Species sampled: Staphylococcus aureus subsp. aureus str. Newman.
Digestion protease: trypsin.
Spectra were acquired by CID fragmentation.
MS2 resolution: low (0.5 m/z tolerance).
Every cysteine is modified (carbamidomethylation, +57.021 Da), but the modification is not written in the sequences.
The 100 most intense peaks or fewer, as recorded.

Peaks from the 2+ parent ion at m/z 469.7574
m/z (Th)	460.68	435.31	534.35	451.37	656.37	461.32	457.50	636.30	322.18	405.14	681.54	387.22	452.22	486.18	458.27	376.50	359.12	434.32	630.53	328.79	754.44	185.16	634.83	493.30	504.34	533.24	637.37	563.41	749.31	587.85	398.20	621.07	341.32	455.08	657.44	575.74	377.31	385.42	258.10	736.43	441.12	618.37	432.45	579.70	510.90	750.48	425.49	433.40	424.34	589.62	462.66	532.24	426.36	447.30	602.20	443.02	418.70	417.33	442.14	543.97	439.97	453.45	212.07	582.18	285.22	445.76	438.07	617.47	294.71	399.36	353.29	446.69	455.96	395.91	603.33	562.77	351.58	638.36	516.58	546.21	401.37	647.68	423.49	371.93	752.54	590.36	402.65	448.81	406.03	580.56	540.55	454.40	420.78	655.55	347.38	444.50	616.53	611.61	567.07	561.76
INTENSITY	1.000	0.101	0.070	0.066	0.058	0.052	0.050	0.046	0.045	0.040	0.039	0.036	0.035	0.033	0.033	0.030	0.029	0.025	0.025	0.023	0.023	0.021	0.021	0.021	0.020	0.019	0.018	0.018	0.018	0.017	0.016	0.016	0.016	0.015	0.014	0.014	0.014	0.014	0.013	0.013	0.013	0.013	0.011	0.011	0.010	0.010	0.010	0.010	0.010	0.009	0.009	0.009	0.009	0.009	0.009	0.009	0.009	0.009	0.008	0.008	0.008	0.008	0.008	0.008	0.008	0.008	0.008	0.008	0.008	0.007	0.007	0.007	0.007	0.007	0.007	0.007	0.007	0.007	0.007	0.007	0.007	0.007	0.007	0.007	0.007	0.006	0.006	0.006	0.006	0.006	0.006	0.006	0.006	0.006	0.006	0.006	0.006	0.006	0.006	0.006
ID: EGAFVIHR[Label:13C(6)15N(4)], probability 99%
Modified residues: a heavy SILAC label on R8
Formula: C36[13C]6H65N9[15N]4O11
Monoisotopic mass: 937.5009 Da
Mass error: -0.7 ppm
Intensity explained: 53%
Bonds covered: 5 of 7
Measured neutral mass: 937.500 Da
Order not shown by the fragments: E1-A3
Marked peaks: 460.68 is precursor-18^2 | 435.31 is y(3) | 534.35 is y(4) | 322.18 is y(2) | 405.14 is b(4) | 681.54 is y(5) | 387.22 is b(4)-18 | 486.18 is b(5)-18 | 754.44 is b(7) | 185.16 is y(1) | 406.03 is b(4) iso1